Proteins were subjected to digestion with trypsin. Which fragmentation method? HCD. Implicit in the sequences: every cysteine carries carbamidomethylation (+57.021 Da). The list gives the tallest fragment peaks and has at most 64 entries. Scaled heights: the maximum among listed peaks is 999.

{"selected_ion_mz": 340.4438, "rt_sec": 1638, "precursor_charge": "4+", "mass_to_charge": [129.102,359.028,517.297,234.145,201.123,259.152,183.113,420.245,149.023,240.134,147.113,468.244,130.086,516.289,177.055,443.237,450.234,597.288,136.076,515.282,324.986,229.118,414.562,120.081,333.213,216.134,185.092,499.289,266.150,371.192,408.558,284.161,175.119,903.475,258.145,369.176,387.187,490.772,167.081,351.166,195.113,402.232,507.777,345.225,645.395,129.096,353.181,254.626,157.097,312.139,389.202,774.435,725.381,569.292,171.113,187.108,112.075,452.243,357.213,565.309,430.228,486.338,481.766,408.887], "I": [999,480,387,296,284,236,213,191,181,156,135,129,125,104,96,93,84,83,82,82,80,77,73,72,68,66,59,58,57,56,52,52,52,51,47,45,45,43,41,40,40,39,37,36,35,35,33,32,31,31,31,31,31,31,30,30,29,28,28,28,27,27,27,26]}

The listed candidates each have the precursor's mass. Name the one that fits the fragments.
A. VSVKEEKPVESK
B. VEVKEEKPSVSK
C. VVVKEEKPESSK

(B)
Count of matched b and y ions: 3 for A, 12 for B and 2 for C.

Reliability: confident, 99%
Explained peaks: 129.10 is y(1)-H2O | 130.09 is y(1)-NH3 | 147.11 is y(1) | 201.12 is a(2) | 216.13 is y(2)-H2O | 229.12 is b(2) | 234.15 is y(2) | 259.15 is y(5)++ | 284.16 is b(5)-H2O++ | 333.21 is y(3) | 357.21 is int EVK | 369.18 is int KEE-H2O | 371.19 is int PSVS | 387.19 is int KEE | 402.23 is y(4)-H2O | 420.25 is y(4) | 443.24 is y(8)-H2O++ | 452.24 is y(8)++ | 499.29 is y(5)-H2O | 507.78 is y(9)-NH3++ | 515.28 is int KEEK | 516.29 is y(9)++ | 517.30 is y(5) | 645.40 is y(6) | 774.44 is y(7) | 903.48 is y(8)